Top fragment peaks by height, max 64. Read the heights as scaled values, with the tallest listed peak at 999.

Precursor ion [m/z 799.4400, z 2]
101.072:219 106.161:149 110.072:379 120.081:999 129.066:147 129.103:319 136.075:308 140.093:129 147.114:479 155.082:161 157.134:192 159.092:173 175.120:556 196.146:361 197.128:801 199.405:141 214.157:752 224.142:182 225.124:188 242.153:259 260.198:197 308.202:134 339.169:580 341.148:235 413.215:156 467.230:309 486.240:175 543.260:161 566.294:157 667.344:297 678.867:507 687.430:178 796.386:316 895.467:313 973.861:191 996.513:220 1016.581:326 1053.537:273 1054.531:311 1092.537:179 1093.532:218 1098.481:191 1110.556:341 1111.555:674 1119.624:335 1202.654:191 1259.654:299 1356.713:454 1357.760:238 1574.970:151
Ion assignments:
m/z 147.114: y1 +K
m/z 260.198: y2 +I
m/z 687.430: y5 +WQL
m/z 1016.581: y8 +TLD
m/z 1202.654: y10 +N[Deamidated]A
m/z 1259.654: y11 +G
m/z 1356.713: y12 +P
m/z 678.867: y12^2+
m/z 242.153: b2 +QL
m/z 129.103: y1-H2O
m/z 224.142: b2-H2O
m/z 225.124: b2-NH3
m/z 101.072: a1
m/z 214.157: a2
m/z 341.148: internal PGN[Deamidated]A
m/z 543.260: internal LDWQ
m/z 159.092: W immonium
Peptide: QLPGN[Deamidated]ATLDWQLIK
Assignment confidence: 98%
PTMs: deamidation on N5 | Chemical formula: C73H116N18O22 | Calculated mass: 1596.8512 Da | Precursor mass error: +8.9 ppm | Taxon: Saccharomyces cerevisiae | Measured neutral mass: 1596.865 Da | Order taken from the database: Q1-L2, N5-A6, T7-D9, W10-L12

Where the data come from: The sample material stems from Saccharomyces cerevisiae. Experimental condition: material: mitochondria; genotype: fmp40 deletion; method: Orbitrap Exploris 480, DDA positive mode. The proteins were cleaved with trypsin. The fragmentation method was HCD.